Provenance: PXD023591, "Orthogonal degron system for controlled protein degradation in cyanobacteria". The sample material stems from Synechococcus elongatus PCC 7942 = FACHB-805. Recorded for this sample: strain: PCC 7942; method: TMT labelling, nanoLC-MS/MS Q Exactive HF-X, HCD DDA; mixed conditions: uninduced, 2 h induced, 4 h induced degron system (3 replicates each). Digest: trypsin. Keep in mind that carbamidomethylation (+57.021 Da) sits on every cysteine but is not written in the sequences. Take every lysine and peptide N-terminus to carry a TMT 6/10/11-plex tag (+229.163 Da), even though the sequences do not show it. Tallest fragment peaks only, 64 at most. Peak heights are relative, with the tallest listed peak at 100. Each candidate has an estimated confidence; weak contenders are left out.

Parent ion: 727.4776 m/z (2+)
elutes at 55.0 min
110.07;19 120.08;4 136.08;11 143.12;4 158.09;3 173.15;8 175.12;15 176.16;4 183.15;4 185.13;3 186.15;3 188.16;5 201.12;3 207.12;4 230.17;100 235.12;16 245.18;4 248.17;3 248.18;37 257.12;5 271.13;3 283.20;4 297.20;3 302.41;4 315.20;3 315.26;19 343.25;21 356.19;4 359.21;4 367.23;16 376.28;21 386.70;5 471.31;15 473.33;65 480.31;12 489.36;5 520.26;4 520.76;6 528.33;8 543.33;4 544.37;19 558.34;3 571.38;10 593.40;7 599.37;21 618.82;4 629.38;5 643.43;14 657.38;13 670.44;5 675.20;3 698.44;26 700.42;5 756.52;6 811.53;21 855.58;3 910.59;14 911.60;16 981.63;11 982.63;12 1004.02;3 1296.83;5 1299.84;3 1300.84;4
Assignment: IQGAVIVAPK (prob. 99%)
Monoisotopic mass: 1452.9434 Da | Bond coverage: 9 of 9 | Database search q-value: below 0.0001 | Precursor neutral mass: 1452.941 Da
Fragment matches: tag ion (230.17) | y2 (473.33) | b5 (698.44) | b6 (811.53) | b1 (343.25) | y1 (376.28) | b4 (599.37) | a1 (315.26) | y3 (544.37) | b7 13C (911.60) | b2 (471.31) | b7 (910.59) | y4 (643.43) | b8 13C (982.63) | b8 (981.63) | a4 (571.38) | b3 (528.33) | y5 (756.52) | internal QGA (257.12) | a5 (670.44) | internal QGAV (356.19) | y6 (855.58)